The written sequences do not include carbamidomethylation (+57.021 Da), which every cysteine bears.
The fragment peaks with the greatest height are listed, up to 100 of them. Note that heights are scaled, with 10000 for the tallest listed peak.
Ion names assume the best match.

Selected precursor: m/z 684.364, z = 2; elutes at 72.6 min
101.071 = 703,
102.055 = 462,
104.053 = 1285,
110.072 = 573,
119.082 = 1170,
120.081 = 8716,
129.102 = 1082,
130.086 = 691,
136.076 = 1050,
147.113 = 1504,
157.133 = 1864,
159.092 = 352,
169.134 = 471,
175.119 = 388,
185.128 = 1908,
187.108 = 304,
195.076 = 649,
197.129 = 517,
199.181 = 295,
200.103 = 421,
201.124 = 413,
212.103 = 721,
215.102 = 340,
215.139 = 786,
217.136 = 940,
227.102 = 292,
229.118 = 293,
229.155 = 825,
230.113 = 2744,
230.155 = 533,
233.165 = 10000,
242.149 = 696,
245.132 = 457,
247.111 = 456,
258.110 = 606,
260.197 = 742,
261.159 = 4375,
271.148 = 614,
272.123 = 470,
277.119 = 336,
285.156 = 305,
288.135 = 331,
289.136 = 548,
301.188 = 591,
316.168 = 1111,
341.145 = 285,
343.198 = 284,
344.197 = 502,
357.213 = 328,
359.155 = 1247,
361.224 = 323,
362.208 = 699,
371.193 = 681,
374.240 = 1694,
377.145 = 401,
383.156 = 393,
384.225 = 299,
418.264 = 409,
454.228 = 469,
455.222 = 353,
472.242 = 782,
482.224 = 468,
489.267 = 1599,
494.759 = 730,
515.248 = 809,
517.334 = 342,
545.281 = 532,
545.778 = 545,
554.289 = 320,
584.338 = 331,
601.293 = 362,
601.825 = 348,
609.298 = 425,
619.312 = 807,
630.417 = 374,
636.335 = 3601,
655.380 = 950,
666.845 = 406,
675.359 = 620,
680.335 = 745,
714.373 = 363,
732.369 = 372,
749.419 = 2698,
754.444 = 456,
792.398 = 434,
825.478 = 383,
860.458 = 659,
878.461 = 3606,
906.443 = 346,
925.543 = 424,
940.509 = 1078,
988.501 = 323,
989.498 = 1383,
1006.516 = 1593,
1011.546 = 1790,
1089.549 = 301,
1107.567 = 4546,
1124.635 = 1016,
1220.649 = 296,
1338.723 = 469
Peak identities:
147.113: y1 +K
260.197: y2 +L
374.240: y3 +N
489.267: y4 +D
636.335: y5 +F
749.419: y6 +I
878.461: y7 +E
1006.516: y8 +Q
1107.567: y9 +T
554.289: y9++
1220.649: y10 +L
261.159: b2 +FL
362.208: b3 +T
619.312: b5 +QE
129.102: y1-H2O
130.086: y1-NH3
357.213: y3-NH3
472.242: y4-NH3
860.458: y7-H2O
988.501: y8-H2O
989.498: y8-NH3
494.759: y8-H2O++
1089.549: y9-H2O
545.281: y9-H2O++
545.778: y9-NH3++
601.825: y10-H2O++
344.197: b3-H2O
601.293: b5-H2O
233.165: a2
675.359: p-H2O++
197.129: internal LT-H2O
212.103: internal TQ-H2O
215.139: internal LT
230.113: internal TQ
258.110: internal QE
341.145: internal TQE-H2O
343.198: internal LTQ
359.155: internal TQE
371.193: internal QEI
377.145: internal FDN
101.071: imm. Q
102.055: imm. E
120.081: imm. F
Possible peptides:
* FLTQEIFDNLK (prob. 99%)
Modified residues: none; Elemental formula: C64H98N14O19; Theoretical neutral mass: 1366.7133 Da; Explained intensity: 65%; Cleavages seen: 10 of 10; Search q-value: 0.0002; Species: Psylliodes chrysocephalus; Order not shown by the fragments: none

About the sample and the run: The specimen is from Psylliodes chrysocephalus. Sample conditions: material: whole body, adult females (pool of 4). The proteins had been digested by trypsin. MS instrument: Q Exactive | fragmentation: HCD.